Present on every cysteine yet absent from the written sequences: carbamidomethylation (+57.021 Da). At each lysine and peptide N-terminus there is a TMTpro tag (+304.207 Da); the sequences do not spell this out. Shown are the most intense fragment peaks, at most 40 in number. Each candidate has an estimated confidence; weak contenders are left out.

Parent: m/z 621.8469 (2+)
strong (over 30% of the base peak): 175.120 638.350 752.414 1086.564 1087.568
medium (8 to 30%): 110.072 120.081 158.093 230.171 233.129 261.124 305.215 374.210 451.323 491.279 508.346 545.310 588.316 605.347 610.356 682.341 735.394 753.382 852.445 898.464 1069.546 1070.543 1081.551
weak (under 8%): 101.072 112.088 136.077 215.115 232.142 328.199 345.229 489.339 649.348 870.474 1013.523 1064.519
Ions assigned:
- immonium R-NH3, 112.088
- immonium F, 120.081
- immonium Y, 136.077
- y_1-NH3, 158.093
- y_1, 175.120
- y_2-NH3, 215.115
- y_2, 232.142
- whole tag, 305.215
- y_3-NH3, 328.199
- y_3, 345.229
- int(PYL), 374.210
- b_2, 491.279
- y_5-NH3, 588.316
- y_5, 605.347
- a_3, 610.356
- b_3, 638.350
- b_4, 735.394
- y_6, 752.414
- a_5, 870.474
- b_5, 898.464
Rank 1: GEFPYLGR
Confidence: 0.99
Runners-up: none found
Chemical formula: C52[13C]7H88N12[15N]2O15 | Theoretical neutral mass: 1241.6729 Da | Mass error: +5.1 ppm | Bonds covered: 6 of 7 | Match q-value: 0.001 | From protein: Membrane-associated guanylate kinase, WW and PDZ domain-containing protein 3 (Magi3, Q9EQJ9) | Taxon: Mus musculus | Precursor neutral mass: 1241.679 Da | Residues the ladder does not order: G1-E2

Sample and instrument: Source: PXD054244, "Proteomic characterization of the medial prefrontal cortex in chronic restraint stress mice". Organism: Mus musculus. Cleavage enzyme: trypsin. Tandem mass spectra were obtained on Orbitrap Fusion Lumos.